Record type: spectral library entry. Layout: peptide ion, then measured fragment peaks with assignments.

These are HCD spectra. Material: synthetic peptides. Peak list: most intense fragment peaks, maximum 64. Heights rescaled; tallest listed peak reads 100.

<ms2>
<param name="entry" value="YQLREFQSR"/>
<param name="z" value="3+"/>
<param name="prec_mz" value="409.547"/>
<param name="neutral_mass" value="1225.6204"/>
<MZ>112.087 115.087 116.071 119.049 120.081 129.102 130.066 130.087 133.043 136.076 147.044 147.113 158.092 159.092 171.113 175.119 181.097 185.165 197.128 199.181 225.122 237.134 245.124 253.166 262.152 270.192 275.208 355.164 361.199 373.182 389.159 390.208 403.202 406.186 411.713 468.256 501.256 510.267 514.765 523.279 523.773 532.286 537.277 556.357 592.265 610.383 624.346 625.353 629.338 648.310 649.289 657.333 658.360 659.373 666.320 674.360 695.415 696.425 706.307 723.415 724.422 805.393 809.509 837.498</MZ>
<int>7 5 3 10 10 37 4 10 3 100 15 11 9 8 3 21 11 4 10 3 3 4 3 11 6 4 5 3 3 5 4 6 3 7 3 17 7 3 5 5 19 14 10 3 3 3 4 4 3 4 12 3 3 3 12 4 3 5 30 3 4 6 5 3</int>
<label>"imm. R-NH3" "" "" "" "imm. F" "" "" "" "" "imm. Y" "" "" "y1-NH3+" "" "" "y1+" "" "" "" "" "" "" "y2-NH3+" "" "y2+" "internal LR" "" "" "" "y3-NH3+" "" "y3+" "y6-NH3++" "" "y6++" "y7++" "" "" "" "y8-H2O++" "y8-NH3++" "y8++" "y4+" "" "" "" "" "" "" "y5-H2O+" "y5-NH3+" "" "" "" "y5+" "" "" "" "" "" "" "y6-NH3+" "" ""</label>
</ms2>
Confidence in the match: 99%

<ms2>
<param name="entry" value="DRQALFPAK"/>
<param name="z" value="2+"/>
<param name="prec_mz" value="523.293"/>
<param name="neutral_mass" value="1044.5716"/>
<MZ>120.081 129.103 130.087 141.103 147.113 169.097 173.128 218.150 245.128 255.109 272.135 292.662 297.192 315.203 316.165 352.198 366.195 400.725 414.722 422.231 422.734 444.266 450.239 454.204 462.271 465.780 471.229 514.290 514.782 519.884 519.985 526.635 526.739 556.318 567.285 575.361 584.315 616.356 646.389 703.390 714.359 731.384 774.454 784.444 844.460 871.478 899.475 917.489 918.477</MZ>
<int>6 14 8 2 30 5 1 5 1 2 3 2 5 72 2 3 6 2 9 2 7 1 1 1 13 63 3 6 14 1 1 1 1 3 2 2 27 4 2 11 2 100 2 2 2 7 31 5 2</int>
<label>"imm. F" "y1-H2O+" "y1-NH3+" "internal PA-CO" "y1+" "internal PA" "" "y2+" "internal FP" "b2-NH3+" "b2+" "b5++" "y3-H2O+" "y3+" "internal FPA" "" "b6++" "" "b7++" "" "" "" "b8++" "b4-NH3+" "y4+" "y8++" "b4+" "p-H2O++" "p-NH3++" "" "" "" "" "a5+" "b5-NH3+" "y5+" "b5+" "" "y6+" "a6+" "b6-NH3+" "b6+" "y7+" "" "" "a8+" "b8+" "" ""</label>
</ms2>
Confidence in the match: 99%